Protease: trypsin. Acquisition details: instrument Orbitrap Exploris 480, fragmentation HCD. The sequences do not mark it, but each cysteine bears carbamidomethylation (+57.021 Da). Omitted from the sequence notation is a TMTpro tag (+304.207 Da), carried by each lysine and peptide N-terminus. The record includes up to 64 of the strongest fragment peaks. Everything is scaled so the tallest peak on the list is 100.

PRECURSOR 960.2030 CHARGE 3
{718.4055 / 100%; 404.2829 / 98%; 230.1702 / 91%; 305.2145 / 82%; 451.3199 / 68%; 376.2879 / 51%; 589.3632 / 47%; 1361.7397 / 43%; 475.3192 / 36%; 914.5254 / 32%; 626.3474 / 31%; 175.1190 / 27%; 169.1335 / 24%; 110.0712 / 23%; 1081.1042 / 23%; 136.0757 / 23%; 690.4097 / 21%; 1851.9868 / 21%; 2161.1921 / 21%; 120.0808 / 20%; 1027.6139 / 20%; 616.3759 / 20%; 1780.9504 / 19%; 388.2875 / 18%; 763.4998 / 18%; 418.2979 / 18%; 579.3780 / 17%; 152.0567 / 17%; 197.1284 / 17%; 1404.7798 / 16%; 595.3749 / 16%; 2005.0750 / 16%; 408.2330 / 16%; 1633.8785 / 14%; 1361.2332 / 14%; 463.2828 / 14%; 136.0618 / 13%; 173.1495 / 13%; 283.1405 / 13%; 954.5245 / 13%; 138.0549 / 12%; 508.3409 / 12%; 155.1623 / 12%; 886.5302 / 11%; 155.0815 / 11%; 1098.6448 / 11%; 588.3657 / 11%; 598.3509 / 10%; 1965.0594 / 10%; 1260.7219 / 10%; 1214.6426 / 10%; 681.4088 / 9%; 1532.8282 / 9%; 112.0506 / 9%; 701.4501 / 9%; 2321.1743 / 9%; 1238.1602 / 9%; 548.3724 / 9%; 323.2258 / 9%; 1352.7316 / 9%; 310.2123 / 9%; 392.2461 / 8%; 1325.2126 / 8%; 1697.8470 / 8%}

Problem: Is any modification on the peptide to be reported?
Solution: No modifications to list.

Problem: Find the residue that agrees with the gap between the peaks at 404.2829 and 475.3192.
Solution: The difference is 71.0363, which corresponds to alanine (A), residue mass 71.0371.

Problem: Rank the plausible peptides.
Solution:
#1 VANEPVLAFTQGSPERDALQK 99%

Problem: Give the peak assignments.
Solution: 120.0808: Imm-F, 169.1335: int(PV-CO), 197.1284: int(PV), 305.2145: tag ion, 310.2123: int(PVL), 376.2879: a1, 404.2829: b1, 451.3199: y1, 475.3192: b2, 579.3780: y2, 589.3632: b3, 690.4097: a4, 718.4055: b4, 763.4998: y4, 886.5302: a6, 914.5254: b6, 954.5245: p-NH3^3, 1027.6139: b7, 1081.1042: y17^2, 1098.6448: b8, 1214.6426: b20^2, 1238.1602: y20^2, 1260.7219: y8, 1404.7798: y10, 1532.8282: y11, 1633.8785: y12, 1780.9504: y13, 1851.9868: y14, 1965.0594: y15, 2161.1921: y17